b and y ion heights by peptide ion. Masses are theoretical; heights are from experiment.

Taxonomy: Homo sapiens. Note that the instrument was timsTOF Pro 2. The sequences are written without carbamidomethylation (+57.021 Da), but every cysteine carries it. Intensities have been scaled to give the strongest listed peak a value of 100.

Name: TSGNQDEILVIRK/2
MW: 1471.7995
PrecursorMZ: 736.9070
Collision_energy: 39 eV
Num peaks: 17
303.214 49 y2
360.151 65 b4
416.298 100 y3
488.210 49 b5
515.366 30 y4
603.237 36 b6
628.450 43 y5
732.279 59 b7
741.535 51 y6
845.364 40 b8
870.577 49 y7
958.448 34 b9
985.604 44 y8
1057.516 49 b10
1113.663 19 y9
1227.706 39 y10
1284.727 97 y11

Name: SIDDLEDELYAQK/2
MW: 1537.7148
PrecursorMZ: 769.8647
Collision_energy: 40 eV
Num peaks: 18
275.171 47 y2
316.150 17 b3
346.208 56 y3
431.177 51 b4
509.272 42 y4
544.261 36 b5
622.356 28 y5
673.304 4 b6
751.398 8 y6
866.425 52 y7
917.373 18 b8
995.468 100 y8
1030.458 9 b9
1108.552 30 y9
1193.521 21 b10
1223.579 31 y10
1338.606 27 y11
1392.617 33 b12

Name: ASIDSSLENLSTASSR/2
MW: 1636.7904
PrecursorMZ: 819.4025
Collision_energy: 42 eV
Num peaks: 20
262.151 63 y2
349.183 74 y3
387.187 66 b4
420.220 42 y4
474.219 74 b5
521.268 62 y5
561.251 63 b6
608.300 71 y6
674.336 43 b7
721.384 39 y7
803.378 100 b8
835.427 52 y8
917.421 23 b9
964.469 51 y9
1030.505 71 b10
1077.553 61 y10
1164.585 50 y11
1251.618 51 y12
1366.645 52 y13
1376.654 39 b14

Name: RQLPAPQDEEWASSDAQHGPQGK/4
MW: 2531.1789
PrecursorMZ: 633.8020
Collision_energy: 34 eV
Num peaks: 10
398.251 59 b3
486.267 46 y5
566.341 51 b5
591.779 100 y12^2
749.339 39 y14^2
791.452 21 b7
822.422 28 y8
906.479 37 b8
937.449 59 y9
1164.564 31 b10

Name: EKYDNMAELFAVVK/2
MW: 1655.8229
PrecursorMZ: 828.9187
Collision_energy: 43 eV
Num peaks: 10
345.250 8 y3
536.235 100 b4
563.355 26 y5
676.439 39 y6
805.482 58 y7
876.519 31 y8
1007.559 47 y9
1121.602 33 y10
1236.629 24 y11
1399.693 27 y12

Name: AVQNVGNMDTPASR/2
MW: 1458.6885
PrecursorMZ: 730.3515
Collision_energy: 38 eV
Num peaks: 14
413.214 32 b4
430.241 56 y4
512.283 71 b5
569.304 64 b6
646.315 83 y6
777.356 100 y7
891.399 62 y8
929.415 11 b9
948.420 86 y9
1030.462 33 b10
1047.489 42 y10
1161.532 99 y11
1198.552 51 b12
1289.590 57 y12

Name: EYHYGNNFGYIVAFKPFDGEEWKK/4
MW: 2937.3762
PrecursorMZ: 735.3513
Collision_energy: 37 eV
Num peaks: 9
650.257 19 b5
741.375 88 y12^2
776.394 48 y6
878.343 100 b7
928.983 63 y15^2
1082.433 47 b9
1135.542 31 y9
1245.496 52 b10
1263.637 9 y10

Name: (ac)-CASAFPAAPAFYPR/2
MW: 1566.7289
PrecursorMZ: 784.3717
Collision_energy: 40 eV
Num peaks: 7
582.303 90 y4
653.341 96 y5
676.276 100 b6
750.393 52 y6
818.350 67 b8
915.403 77 b9
986.440 33 b10

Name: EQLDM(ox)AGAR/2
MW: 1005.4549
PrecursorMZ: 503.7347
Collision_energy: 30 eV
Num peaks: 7
258.108 49 b2
303.178 28 y3
374.215 56 y4
486.219 34 b4
521.250 23 y5
636.277 100 y6
749.361 84 y7

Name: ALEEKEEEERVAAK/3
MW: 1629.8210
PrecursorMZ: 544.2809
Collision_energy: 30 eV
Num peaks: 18
314.171 100 b3
466.246 50 y8^2
530.767 41 y9^2
544.243 31 b9^2
544.357 19 y5
594.815 47 y10^2
622.294 41 b10^2
659.336 40 y11^2
671.828 49 b11^2
700.351 38 b6
707.346 48 b12^2
723.857 52 y12^2
742.865 41 b13^2
780.399 38 y13^2
802.442 40 y7
931.484 31 y8
958.436 6 b8
1060.527 37 y9

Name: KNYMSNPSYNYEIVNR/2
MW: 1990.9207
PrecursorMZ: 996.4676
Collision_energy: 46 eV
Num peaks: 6
624.281 100 b5
738.324 96 b6
835.377 43 b7
907.463 94 y7
1254.611 88 y10
1455.686 18 y12

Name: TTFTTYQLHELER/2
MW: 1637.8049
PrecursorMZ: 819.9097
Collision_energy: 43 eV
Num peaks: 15
417.246 42 y3
451.219 100 b4
546.288 22 y4
552.266 34 b5
683.347 42 y5
715.330 51 b6
796.431 43 y6
924.490 38 y7
956.472 26 b8
1087.553 26 y8
1093.531 6 b9
1188.601 36 y9
1289.648 21 y10
1436.717 20 y11
1464.701 31 b12

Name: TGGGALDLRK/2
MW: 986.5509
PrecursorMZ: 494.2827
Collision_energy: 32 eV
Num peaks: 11
216.098 38 b3
344.156 100 b5
416.298 43 y3
531.325 57 y4
644.409 46 y5
685.352 67 b8
715.446 77 y6
772.468 41 y7
829.489 41 y8
841.453 53 b9
886.510 50 y9